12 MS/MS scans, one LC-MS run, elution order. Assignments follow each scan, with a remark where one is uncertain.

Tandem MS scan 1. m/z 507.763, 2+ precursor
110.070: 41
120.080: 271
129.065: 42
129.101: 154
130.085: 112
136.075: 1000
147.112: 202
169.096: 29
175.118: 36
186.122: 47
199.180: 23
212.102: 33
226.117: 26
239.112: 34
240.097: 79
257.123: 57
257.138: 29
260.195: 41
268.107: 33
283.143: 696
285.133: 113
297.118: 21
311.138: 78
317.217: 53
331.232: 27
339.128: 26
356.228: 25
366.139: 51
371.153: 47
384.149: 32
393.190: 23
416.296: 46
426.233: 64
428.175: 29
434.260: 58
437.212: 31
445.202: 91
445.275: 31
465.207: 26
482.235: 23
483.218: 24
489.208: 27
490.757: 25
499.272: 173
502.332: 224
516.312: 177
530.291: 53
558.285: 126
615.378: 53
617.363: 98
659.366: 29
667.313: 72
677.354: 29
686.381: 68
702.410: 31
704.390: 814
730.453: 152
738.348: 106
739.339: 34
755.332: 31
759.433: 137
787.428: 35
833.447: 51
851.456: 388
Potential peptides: {"YFSDK(cam)GIK": 0.75}
Peak labels: F immonium (120.080), y1-H2O (129.101), y1-NH3 (130.085), Y immonium (136.075), y1 (147.112), y2 (260.195), a2 (283.143), b2 (311.138), y3 (317.217), K(cam)GI internal (356.228), y7++ (426.233), SDK(cam)G internal (445.202), y4 (502.332), y5 (617.363), y6-H2O (686.381), y6 (704.390), b6 (755.332), y7-H2O (833.447), y7 (851.456)

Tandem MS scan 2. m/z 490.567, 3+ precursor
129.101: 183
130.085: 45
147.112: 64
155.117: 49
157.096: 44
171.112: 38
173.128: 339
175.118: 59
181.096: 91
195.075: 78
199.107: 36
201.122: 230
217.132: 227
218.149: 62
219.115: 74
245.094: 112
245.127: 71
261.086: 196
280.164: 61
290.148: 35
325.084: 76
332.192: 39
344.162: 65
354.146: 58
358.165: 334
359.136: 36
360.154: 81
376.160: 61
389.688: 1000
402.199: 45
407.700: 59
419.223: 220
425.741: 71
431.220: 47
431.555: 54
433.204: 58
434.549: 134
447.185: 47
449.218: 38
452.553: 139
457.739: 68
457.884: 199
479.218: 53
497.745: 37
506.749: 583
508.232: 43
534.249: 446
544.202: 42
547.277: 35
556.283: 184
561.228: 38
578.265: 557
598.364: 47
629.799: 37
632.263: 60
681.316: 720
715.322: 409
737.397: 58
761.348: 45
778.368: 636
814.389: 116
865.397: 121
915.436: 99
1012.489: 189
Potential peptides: {"NPM(ox)VPTVHANW(diox)R": 0.90}
Species: Flavobacterium johnsoniae
Peak labels: y1 (175.118), b2-NH3 (195.075), PM(ox)V internal (344.162), y5++ (358.165), b3 (359.136), y2-NH3 (376.160), y6++ (407.700), y7-H2O++ (449.218), y11+++ (452.553), y8-H2O++ (497.745), y8++ (506.749), y9-H2O++ (547.277), y9++ (556.283), y4 (578.265), y10++ (629.799), y5 (715.322), y6 (814.389), y7 (915.436), y8 (1012.489)

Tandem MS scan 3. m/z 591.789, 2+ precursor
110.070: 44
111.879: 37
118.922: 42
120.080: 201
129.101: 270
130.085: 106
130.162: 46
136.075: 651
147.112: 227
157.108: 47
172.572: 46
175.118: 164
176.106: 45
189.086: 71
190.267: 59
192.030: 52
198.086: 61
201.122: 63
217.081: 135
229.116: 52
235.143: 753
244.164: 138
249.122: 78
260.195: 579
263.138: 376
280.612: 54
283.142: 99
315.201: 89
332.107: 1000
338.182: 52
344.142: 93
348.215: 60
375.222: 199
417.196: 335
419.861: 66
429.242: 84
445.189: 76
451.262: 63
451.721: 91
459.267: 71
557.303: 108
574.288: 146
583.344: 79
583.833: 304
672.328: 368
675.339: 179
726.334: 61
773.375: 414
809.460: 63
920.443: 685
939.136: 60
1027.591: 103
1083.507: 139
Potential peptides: {"VYFTN(deam)QNAPK": 0.95}
Species: Flavobacterium johnsoniae
Peak labels: F immonium (120.080), y1-H2O (129.101), y1-NH3 (130.085), Y immonium (136.075), y1 (147.112), TN(deam)-CO internal (189.086), TN(deam) internal (217.081), a2 (235.143), y2 (244.164), FT internal (249.122), b2 (263.138), y3 (315.201), y4 (429.242), y8-H2O++ (451.721), y5 (557.303), y6 (672.328), y7 (773.375), y8 (920.443), y9 (1083.507)

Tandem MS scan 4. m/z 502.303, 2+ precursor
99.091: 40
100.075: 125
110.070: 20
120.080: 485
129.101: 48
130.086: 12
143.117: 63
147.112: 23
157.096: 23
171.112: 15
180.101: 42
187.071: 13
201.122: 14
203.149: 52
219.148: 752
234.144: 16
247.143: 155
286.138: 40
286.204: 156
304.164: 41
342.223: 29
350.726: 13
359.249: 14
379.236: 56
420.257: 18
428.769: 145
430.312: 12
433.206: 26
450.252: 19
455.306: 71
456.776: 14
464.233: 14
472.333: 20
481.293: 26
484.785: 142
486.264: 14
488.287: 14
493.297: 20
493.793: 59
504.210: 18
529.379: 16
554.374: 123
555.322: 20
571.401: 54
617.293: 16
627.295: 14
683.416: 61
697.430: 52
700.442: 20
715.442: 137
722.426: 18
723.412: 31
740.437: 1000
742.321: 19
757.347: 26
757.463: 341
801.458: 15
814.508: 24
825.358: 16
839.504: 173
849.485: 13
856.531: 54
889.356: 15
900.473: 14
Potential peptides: {"FVGEVLRR(me2)": 0.90}
Species: Flavobacterium johnsoniae
Peak labels: F immonium (120.080), VG-CO internal (129.101), VG internal (157.096), GE internal (187.071), y1 (203.149), a2 (219.148), b2 (247.143), VGE internal (286.138), y4++ (286.204), b3 (304.164), y2-NH3 (342.223), y5++ (350.726), y2 (359.249), y6++ (379.236), y7-NH3++ (420.257), y7++ (428.769), b4 (433.206), y3-NH3 (455.306), y3 (472.333), precursor-H2O++ (493.297), precursor-NH3++ (493.793), y4-NH3 (554.374), y4 (571.401), y5-NH3 (683.416), y5 (700.442), y6-NH3 (740.437), y6 (757.463), b7 (801.458), y7-NH3 (839.504), y7 (856.531)

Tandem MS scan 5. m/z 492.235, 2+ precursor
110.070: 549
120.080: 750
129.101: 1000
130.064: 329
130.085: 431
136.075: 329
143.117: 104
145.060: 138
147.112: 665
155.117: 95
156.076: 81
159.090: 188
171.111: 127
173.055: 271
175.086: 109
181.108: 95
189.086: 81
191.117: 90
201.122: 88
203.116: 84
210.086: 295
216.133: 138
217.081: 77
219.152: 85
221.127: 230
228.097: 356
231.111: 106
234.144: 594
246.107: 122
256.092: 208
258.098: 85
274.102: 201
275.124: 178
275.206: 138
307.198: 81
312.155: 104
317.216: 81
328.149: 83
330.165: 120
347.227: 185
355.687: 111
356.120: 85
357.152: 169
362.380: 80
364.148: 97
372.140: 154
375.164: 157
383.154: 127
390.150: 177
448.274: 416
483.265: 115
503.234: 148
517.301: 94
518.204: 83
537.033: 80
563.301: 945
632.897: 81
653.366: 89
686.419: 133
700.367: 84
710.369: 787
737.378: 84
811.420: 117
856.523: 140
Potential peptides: {"DGTFN(deam)TLSK": 0.99}
Species: Flavobacterium johnsoniae
Peak labels: F immonium (120.080), y1-H2O (129.101), y1-NH3 (130.085), a2 (145.060), y1 (147.112), b2 (173.055), N(deam)T-CO internal (189.086), LS internal (201.122), y2-H2O (216.133), N(deam)T internal (217.081), y2 (234.144), a3 (246.107), b3-H2O (256.092), b3 (274.102), N(deam)TL-H2O internal (312.155), N(deam)TL internal (330.165), y3 (347.227), y6++ (355.687), TFN(deam) internal (364.148), y4 (448.274), y5 (563.301), y6 (710.369), y7 (811.420)

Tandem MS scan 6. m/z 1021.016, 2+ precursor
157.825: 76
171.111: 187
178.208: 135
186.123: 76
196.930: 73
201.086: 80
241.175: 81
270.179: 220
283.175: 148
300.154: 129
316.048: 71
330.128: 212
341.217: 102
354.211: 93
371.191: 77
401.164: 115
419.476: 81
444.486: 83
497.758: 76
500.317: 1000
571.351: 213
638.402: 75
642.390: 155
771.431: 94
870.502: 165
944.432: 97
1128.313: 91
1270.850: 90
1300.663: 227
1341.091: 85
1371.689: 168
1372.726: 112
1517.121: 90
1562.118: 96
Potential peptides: {"AVVAEEAAATEEVEAAPK(cam)AK": 0.60, "AVVAEEAAATEEVEAAPKAK(cam)": 0.10}
Localization is not certain.
Peak labels, assuming the first: b2 (171.111), AE internal (201.086), b3 (270.179), PK(cam) internal (283.175), VAE internal (300.154), AEE internal (330.128), b4 (341.217), APK(cam) internal (354.211), VEAA internal (371.191), AEEA internal (401.164), y4 (500.317), y5 (571.351), y6 (642.390), y7 (771.431), y8 (870.502), y12 (1300.663), y13 (1371.689)

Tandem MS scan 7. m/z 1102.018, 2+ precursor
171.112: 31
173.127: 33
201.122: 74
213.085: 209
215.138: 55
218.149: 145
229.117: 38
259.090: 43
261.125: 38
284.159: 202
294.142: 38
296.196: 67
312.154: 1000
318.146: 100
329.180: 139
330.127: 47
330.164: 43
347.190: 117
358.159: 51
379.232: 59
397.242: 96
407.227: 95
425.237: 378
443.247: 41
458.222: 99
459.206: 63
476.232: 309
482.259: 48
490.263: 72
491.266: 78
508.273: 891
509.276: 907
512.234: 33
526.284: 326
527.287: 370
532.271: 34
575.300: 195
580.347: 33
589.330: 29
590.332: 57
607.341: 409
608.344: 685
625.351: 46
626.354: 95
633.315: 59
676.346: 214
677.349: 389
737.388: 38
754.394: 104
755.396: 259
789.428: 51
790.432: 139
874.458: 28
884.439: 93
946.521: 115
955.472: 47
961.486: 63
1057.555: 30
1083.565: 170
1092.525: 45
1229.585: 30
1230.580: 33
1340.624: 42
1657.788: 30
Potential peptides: {"GIM(ox)LN(deam)GGSVQHMSQLTQQEK": 0.60}
Peak labels: b2 (171.112), b3 (318.146), b5-CH4SO (482.259), y4 (532.271), y5 (633.315), y7 (874.458), y8 (961.486), y9 (1092.525), y10 (1229.585), y10 13C (1230.580), y11-NH3 (1340.624), y15 (1657.788)

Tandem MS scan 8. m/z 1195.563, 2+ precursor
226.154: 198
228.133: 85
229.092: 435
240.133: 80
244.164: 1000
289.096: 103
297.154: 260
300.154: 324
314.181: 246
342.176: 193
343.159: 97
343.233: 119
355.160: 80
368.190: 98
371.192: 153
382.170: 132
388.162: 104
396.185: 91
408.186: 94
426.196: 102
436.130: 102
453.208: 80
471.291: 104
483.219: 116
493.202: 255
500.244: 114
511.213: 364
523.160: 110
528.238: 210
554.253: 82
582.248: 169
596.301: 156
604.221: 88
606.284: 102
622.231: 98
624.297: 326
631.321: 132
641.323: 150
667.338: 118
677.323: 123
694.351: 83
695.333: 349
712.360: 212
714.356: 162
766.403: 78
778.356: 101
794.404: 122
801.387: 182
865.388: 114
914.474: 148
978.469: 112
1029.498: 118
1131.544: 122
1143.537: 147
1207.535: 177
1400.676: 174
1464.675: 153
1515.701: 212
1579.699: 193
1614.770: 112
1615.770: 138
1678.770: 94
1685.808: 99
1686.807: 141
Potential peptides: {"GGNIGELAVN(deam)GTVNDLSM(ox)C(cam)GAVPK": 0.90}
Species: Flavobacterium johnsoniae
Peak labels: y2-H2O (226.154), NI internal (228.133), b3 (229.092), y2 (244.164), C(cam)GA internal (289.096), IGE internal (300.154), a4 (314.181), b4 (342.176), NDL internal (343.159), y3 (343.233), GELA internal (371.192), b5-NH3 (382.170), C(cam)GAV internal (388.162), M(ox)C(cam)GA internal (436.130), y5 (471.291), a6 (500.244), b6-NH3 (511.213), b6 (528.238), b7-NH3 (624.297), y6 (631.321), b7 (641.323), b8-H2O (694.351), b8-NH3 (695.333), b8 (712.360), y7-CH4SO (714.356), y7 (778.356), b9-NH3 (794.404), y8-CH4SO (801.387), y8 (865.388), y9-CH4SO (914.474), y9 (978.469), y10-CH4SO (1029.498), y11-CH4SO (1143.537), y11 (1207.535), y14-CH4SO (1400.676), y14 (1464.675), y15-CH4SO (1515.701), y15 (1579.699), y16-CH4SO (1614.770), y16-CH4SO 13C (1615.770), y16 (1678.770), y17-CH4SO (1685.808), y17-CH4SO 13C (1686.807)

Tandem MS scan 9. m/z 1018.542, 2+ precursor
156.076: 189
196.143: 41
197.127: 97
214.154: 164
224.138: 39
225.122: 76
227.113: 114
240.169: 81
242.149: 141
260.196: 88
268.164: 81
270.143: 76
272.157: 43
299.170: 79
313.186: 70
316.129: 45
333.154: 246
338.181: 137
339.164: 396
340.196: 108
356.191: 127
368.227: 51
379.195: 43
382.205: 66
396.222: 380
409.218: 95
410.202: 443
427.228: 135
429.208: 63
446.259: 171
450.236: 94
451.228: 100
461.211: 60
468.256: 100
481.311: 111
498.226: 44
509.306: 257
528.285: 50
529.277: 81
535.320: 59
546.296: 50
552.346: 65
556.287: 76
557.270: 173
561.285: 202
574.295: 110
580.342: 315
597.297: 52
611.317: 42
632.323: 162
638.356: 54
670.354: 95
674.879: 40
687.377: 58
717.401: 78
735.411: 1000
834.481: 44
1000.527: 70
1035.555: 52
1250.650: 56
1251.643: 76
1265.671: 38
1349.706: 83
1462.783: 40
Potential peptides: {"QINAFIVSQNSVPGIQLAH": 0.99}
Species: Flavobacterium johnsoniae
Peak labels: y1 (156.076), VP internal (197.127), a2 (214.154), b2-H2O (224.138), b2-NH3 (225.122), y2 (227.113), b2 (242.149), PGI internal (268.164), INA internal (299.170), QLA internal (313.186), NAF internal (333.154), b3-H2O (338.181), b3-NH3 (339.164), y3 (340.196), b3 (356.191), PGIQ internal (396.222), b4-H2O (409.218), b4-NH3 (410.202), b4 (427.228), VSQN internal (429.208), y4-NH3 (451.228), y4 (468.256), PGIQL internal (509.306), b5-H2O (556.287), b5-NH3 (557.270), b5 (574.295), PGIQLA internal (580.342), y6 (638.356), b6-NH3 (670.354), b6 (687.377), y7 (735.411), y8 (834.481), y10 (1035.555), y12 (1250.650), y12 13C (1251.643), y13 (1349.706), y14 (1462.783)

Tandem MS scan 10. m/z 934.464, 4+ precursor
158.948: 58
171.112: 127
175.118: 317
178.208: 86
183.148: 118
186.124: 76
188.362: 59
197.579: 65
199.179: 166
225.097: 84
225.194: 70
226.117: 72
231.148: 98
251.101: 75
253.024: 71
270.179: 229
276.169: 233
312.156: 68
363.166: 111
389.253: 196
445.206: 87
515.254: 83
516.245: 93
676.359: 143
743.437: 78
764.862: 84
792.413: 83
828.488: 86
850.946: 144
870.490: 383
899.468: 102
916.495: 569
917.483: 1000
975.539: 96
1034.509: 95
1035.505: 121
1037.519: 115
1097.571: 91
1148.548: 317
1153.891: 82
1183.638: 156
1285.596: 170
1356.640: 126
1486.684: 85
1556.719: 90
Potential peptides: {"FKLPTLTELHSYLFDQPFAEAHNATADVEATTR isolated at M+1": 0.90}
Species: Flavobacterium johnsoniae
Peak labels: y1 (175.118), b3-H2O++ (186.124), b2 (276.169), b3 (389.253), PFAE internal (445.206), PFAEA internal (516.245), y6 (676.359), y10 (1034.509), y10 13C (1035.505), y11 (1148.548), y12 (1285.596), y13 (1356.640), y15 (1556.719)

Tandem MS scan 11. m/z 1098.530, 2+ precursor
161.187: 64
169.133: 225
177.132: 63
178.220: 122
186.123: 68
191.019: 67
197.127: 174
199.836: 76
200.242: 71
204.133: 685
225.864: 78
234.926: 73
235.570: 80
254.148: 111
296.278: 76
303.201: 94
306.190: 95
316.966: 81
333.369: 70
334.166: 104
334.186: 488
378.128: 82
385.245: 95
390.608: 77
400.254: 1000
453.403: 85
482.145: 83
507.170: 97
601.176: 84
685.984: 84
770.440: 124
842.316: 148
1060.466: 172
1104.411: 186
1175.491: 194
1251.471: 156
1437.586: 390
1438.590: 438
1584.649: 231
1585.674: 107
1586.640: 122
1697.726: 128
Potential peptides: {"(+26)-VAHPYSSYEDFDFIVPVGK": 0.70}
Peak labels: a2 (169.133), y2-H2O (186.123), b2 (197.127), y2 (204.133), PVG internal (254.148), y3 (303.201), a3 (306.190), b3 (334.186), DFD internal (378.128), y4 (400.254), EDFD internal (507.170), b9 (1060.466), b10 (1175.491), b12 (1437.586), b12 13C (1438.590), b13 (1584.649), b14 (1697.726)

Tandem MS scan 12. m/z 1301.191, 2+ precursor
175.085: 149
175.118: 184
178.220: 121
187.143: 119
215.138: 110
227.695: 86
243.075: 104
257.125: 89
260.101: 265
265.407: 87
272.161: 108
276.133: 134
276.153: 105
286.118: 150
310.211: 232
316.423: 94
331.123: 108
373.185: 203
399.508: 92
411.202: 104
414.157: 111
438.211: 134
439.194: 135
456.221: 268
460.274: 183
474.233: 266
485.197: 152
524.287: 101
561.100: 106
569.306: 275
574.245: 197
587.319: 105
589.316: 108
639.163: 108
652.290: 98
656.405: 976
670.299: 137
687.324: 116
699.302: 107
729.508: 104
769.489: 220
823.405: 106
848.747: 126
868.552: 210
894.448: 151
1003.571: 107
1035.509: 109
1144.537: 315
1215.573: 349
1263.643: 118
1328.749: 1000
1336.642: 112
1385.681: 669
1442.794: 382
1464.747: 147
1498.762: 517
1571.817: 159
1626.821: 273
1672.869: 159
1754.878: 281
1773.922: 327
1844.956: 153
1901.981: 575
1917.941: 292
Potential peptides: {"GW(ox)ITLIGATTENPSFEVIPALLSR": 0.75}
Peak labels: y1 (175.118), IT-CO internal (187.143), IT internal (215.138), b2 (260.101), VIP internal (310.211), b3 (373.185), b4-H2O (456.221), b4 (474.233), b5-H2O (569.306), b5 (587.319), y6 (656.405), y7 (769.489), y8 (868.552), y12 (1328.749), y13 (1442.794), y14 (1571.817), y15 (1672.869), y16 (1773.922), y17 (1844.956), y18 (1901.981)

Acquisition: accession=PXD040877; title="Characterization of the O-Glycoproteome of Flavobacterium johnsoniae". Sample source (organism): Flavobacterium johnsoniae UW101. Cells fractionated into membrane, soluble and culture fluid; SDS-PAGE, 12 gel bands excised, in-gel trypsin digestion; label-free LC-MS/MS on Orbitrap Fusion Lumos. Recorded for this sample: strain: UW101; material: soluble fraction; extract: SDS-PAGE gel bands, trypsin digest. The digest was prepared with trypsin. Instrument of acquisition: Orbitrap Fusion Lumos.